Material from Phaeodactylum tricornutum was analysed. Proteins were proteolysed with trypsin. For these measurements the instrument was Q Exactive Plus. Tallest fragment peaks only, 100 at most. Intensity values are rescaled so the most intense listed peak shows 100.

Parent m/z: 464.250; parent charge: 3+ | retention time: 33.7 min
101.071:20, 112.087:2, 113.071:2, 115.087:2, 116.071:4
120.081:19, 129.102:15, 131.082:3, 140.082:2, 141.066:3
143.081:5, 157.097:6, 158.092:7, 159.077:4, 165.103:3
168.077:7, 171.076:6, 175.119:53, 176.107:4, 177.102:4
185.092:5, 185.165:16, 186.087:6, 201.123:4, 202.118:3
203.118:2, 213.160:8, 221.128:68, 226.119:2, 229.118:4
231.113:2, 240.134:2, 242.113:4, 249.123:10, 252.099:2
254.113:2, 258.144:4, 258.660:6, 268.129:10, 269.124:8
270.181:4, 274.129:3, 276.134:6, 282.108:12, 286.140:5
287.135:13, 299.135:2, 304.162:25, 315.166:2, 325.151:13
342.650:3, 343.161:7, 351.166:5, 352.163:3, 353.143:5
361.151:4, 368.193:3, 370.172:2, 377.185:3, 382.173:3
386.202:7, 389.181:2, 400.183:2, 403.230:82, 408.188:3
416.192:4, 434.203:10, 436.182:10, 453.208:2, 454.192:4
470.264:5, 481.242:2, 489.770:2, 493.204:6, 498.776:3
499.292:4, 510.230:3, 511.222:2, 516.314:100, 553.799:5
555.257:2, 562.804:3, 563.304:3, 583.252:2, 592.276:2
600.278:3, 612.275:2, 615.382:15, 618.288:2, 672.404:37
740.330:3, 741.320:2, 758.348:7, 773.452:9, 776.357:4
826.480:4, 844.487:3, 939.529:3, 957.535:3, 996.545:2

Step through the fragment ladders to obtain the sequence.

The precursor sits at m/z 464.250 with charge 3+, so the neutral mass is 1389.728 Da.

In the y series, reading runs from the C-terminus and begins at water plus a proton (19.018):
y1 175.119: +156.101 = R
y2 304.162: +129.043 = E
y3 403.230: +99.068 = V
y4 516.314: +113.084 = L/I
y5 615.382: +99.068 = V
y6 672.404: +57.022 = G
y7 773.452: +101.048 = T
y8 844.487: +71.035 = A
y9 957.535: +113.048 = P(+15.99)
Spacing between the final y ion and MH+: 433.20 = unidentified residues

Take a proton (1.007) as the start and read the b series from the N-terminus:
b2 249.123: +248.116 = perhaps F + T (order unknown)
b3 377.185: +128.062 = Q
b4 434.203: +57.018 = G
b6 618.288: +184.085 = perhaps P + S (order unknown)
b8 776.357: +158.069 = perhaps A + S, or G + T (order unknown)

So far the sequence reads (248.116 Da)QGP[Oxidation]ATGVLVER, with masses in place of the unread parts. Mass does not tell L from I, so L stands for either.

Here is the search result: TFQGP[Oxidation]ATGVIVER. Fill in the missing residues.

The gap of 248.116 is TF, calculated 248.116.
Calculated mass 1389.725 Da; observed 1389.728 Da.

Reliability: 0.90
Peak assignments: 516.314 = y4; 403.230 = y3; 221.128 = a2; 175.119 = y1; 672.404 = y6; 304.162 = y2; 101.071 = Imm-Q; 120.081 = Imm-F; 185.165 = internal-VI-CO; 129.102 = internal-GV-CO; 615.382 = y5; 287.135 = y2-NH3; 249.123 = b2; 268.129 = internal-P[Oxidation]AT-H2O; 434.203 = b4; 773.452 = y7; 213.160 = internal-VI; 343.161 = internal-GP[Oxidation]AT; 386.202 = y3-NH3; 158.092 = y1-NH3; 758.348 = b8-H2O; 276.134 = internal-FQ; 157.097 = internal-GV; 171.076 = internal-GP[Oxidation]; 258.660 = y4^2+; 186.087 = internal-QG; 185.092 = internal-P[Oxidation]A; 470.264 = y9-H2O^2+; 143.081 = internal-GP[Oxidation]-CO; 286.140 = internal-P[Oxidation]AT; 270.181 = internal-GVI; 229.118 = internal-VE; 242.113 = internal-GP[Oxidation]A; 499.292 = y4-NH3; 776.357 = b8; 201.123 = internal-VE-CO; 826.480 = y8-H2O; 159.077 = internal-TG; 416.192 = b4-H2O; 258.144 = internal-TGV; 939.529 = y9-H2O; 844.487 = y8; 563.304 = y11-NH3^2+; 562.804 = y11-H2O^2+; 498.776 = y10-H2O^2+; 141.066 = internal-TG-H2O; 131.082 = internal-TG-CO; 202.118 = y3^2+; 377.185 = b3; 600.278 = b6-H2O; 957.535 = y9; 370.172 = internal-QGP[Oxidation]A; 996.545 = y10-H2O; 112.087 = Imm-R-NH3; 299.135 = internal-QGP[Oxidation]; 618.288 = b6; 240.134 = internal-TGV-H2O; 231.113 = b2-H2O